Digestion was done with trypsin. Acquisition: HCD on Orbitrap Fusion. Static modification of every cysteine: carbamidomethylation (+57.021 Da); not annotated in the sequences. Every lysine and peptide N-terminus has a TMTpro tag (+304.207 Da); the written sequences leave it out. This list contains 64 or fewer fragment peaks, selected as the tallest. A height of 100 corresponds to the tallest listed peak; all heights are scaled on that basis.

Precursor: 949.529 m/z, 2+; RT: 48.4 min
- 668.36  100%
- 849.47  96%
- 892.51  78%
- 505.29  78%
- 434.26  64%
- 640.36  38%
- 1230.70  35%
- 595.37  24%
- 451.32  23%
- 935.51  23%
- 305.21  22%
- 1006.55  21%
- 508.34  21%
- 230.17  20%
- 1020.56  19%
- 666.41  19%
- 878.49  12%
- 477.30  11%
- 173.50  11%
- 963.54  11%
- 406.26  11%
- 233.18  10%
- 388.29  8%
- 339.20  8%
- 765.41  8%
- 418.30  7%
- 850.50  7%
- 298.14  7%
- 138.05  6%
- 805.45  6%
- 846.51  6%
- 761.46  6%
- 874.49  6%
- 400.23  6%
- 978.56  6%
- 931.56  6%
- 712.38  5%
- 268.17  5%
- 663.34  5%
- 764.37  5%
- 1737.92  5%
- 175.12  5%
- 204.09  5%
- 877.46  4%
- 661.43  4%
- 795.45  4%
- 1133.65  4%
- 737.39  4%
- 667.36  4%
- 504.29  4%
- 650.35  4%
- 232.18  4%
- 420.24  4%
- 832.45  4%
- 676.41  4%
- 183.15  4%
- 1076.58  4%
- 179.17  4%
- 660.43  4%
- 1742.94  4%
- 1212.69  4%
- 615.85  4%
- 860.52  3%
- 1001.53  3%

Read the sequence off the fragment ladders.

Precursor at m/z 949.529 and 2+, hence neutral mass 1897.043 Da.

Here is the y series, read from the C-terminus and starting from water plus a proton (19.018):
y1 451.32: +432.30 = K(+304.21)
y2 508.34: +57.02 = G
y3 595.37: +87.03 = S
y4 666.41: +71.04 = A
y5 795.45: +129.04 = E
y6 892.51: +97.06 = P
y7 963.54: +71.03 = A
y8 1020.56: +57.02 = G
y9 1133.65: +113.09 = L/I
y10 1230.70: +97.05 = P
MH+ minus the last y ion: 667.35 = a gap of unknown composition

From the N-terminus, the b series, with one proton (1.007) as its origin:
b1 434.26: +433.25 = E with the terminal +304.21
b2 505.29: +71.03 = A
b3 668.36: +163.07 = Y
b4 765.41: +97.05 = P
b5 878.49: +113.08 = L/I
b6 935.51: +57.02 = G
b7 1006.55: +71.04 = A

The matched peptide is EAYPLGAPEASGK, calculated mass 1897.044 Da. The masses do not tell L from I, so that choice is not read from the ladders.

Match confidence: near certain
Fragment ions: {"451.32": "y1", "508.34": "y2", "595.37": "y3", "666.41": "y4", "795.45": "y5", "892.51": "y6", "963.54": "y7", "1020.56": "y8", "1133.65": "y9", "1230.70": "y10", "615.85": "y10(2+)", "434.26": "b1", "505.29": "b2", "668.36": "b3", "765.41": "b4", "878.49": "b5", "935.51": "b6", "1006.55": "b7", "874.49": "y6-18", "1212.69": "y10-18", "650.35": "b3-18", "406.26": "a1", "477.30": "a2", "640.36": "a3", "850.50": "a5", "978.56": "a7", "268.17": "int(PLG)", "298.14": "int(APE)", "339.20": "int(PLGA)", "305.21": "cleaved tag"}